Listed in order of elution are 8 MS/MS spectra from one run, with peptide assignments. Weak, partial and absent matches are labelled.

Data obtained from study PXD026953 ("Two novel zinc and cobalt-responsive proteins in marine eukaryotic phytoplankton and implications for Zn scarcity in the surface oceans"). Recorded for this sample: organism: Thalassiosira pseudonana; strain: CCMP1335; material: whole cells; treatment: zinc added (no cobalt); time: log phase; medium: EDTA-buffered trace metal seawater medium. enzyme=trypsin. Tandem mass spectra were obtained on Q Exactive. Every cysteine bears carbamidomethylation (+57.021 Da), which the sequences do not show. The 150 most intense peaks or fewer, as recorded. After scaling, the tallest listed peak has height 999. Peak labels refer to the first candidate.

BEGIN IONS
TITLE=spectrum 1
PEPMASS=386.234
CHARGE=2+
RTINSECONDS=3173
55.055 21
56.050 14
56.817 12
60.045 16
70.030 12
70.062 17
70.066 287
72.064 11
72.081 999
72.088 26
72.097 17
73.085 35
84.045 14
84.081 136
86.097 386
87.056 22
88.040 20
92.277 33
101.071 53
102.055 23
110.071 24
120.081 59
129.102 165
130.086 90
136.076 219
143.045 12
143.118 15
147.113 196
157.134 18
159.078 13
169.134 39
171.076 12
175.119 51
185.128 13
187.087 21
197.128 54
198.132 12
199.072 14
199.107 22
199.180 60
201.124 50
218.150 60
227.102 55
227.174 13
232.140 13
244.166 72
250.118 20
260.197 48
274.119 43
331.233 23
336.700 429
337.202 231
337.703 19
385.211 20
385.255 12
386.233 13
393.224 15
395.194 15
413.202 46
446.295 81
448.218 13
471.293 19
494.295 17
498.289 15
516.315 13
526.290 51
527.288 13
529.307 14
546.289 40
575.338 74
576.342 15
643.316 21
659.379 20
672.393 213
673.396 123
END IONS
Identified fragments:
60.045  Imm-S
70.066  Imm-P
72.081  Imm-V
73.085  Imm-V M+1
84.045  Imm-E-18
84.081  Imm-K-17
86.097  Imm-L/I
102.055  Imm-E
129.102  y1-18
130.086  y1-17
147.113  y1
169.134  a2
197.128  b2
198.132  b2 M+1
199.107  int. PE-28
227.102  int. PE
260.197  y2
336.700  y6(2+)
337.202  y6(2+) M+1
337.703  y6(2+) M+2
386.233  parent(2+)
395.194  b4-18
413.202  b4
446.295  y4
526.290  int. PESVL
575.338  y5
576.342  y5 M+1
672.393  y6
673.396  y6 M+1
Best candidate: VPESVLK
Assignment confidence: fairly high, 90%
Modifications: none

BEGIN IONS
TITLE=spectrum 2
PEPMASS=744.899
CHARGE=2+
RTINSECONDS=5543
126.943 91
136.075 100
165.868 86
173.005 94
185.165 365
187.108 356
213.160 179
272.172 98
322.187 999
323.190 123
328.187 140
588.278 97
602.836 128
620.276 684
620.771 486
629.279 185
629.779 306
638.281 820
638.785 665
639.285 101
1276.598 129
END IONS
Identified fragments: no assignments
Best candidate: no confident match

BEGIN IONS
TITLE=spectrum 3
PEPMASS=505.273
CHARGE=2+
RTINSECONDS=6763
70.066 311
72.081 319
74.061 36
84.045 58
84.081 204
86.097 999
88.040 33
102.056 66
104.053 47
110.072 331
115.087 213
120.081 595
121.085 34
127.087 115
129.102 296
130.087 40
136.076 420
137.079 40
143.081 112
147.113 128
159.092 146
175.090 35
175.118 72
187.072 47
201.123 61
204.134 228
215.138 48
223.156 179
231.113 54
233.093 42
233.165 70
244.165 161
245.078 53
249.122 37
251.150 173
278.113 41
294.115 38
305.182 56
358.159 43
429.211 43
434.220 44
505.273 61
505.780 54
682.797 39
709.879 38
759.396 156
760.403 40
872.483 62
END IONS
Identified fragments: no assignments
Best candidate: no peptide assigned

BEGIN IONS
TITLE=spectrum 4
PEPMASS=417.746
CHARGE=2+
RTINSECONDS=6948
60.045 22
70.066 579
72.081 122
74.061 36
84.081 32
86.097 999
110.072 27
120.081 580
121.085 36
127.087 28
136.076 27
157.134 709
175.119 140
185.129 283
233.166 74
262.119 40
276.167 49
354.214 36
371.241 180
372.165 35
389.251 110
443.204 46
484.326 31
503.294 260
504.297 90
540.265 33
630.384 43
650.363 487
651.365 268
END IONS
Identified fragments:
74.061  Imm-T
86.097  Imm-L/I
120.081  Imm-F
121.085  Imm-F M+1
157.134  a2
175.119  y1
185.129  b2
262.119  int. FN
276.167  y2
371.241  y3-18
389.251  y3
503.294  y4
504.297  y4 M+1
650.363  y5
651.365  y5 M+1
Best candidate: ALFNLTR
Assignment confidence: fairly high, 90%
Modifications: none

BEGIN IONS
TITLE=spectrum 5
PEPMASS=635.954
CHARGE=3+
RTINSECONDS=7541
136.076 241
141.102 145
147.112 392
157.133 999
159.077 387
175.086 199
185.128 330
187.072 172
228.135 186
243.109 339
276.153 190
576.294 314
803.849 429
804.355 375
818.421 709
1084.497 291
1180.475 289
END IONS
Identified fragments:
147.112  y1
159.077  a2
187.072  b2
276.153  y2
803.849  y13(2+)
804.355  y13(2+) M+1
1180.475  y9
Best candidate: DAINQAIDEEMERDEK
Assignment confidence: fairly high, 90%
Modifications: none

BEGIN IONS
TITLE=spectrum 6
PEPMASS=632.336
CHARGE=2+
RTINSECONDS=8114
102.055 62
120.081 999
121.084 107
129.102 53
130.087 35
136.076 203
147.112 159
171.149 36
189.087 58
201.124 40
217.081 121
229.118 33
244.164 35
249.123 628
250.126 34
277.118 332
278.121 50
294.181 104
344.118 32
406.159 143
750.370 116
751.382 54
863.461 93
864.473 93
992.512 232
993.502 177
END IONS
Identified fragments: no assignments
Best candidate: no reliable match

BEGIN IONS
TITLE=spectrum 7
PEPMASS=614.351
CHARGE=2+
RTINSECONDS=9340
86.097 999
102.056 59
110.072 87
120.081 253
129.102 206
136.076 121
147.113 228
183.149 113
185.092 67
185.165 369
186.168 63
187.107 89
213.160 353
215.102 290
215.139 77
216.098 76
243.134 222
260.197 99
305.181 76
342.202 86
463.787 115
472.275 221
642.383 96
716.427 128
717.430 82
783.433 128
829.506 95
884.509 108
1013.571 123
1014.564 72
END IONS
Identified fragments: no assignments
Best candidate: none found

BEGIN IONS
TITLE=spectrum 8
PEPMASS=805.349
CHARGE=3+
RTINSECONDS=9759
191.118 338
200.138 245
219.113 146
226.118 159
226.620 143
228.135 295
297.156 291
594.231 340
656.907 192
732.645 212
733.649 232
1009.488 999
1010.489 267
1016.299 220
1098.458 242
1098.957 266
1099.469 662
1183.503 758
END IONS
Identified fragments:
191.118  a2
219.113  b2
732.645  y20(3+)
1009.488  y11
1010.489  y11 M+1
1098.458  y20(2+)
1098.957  y20(2+) M+1
Best candidate: AFPQCSFDHWEPMGGSVYGGGK
Assignment confidence: low, 60%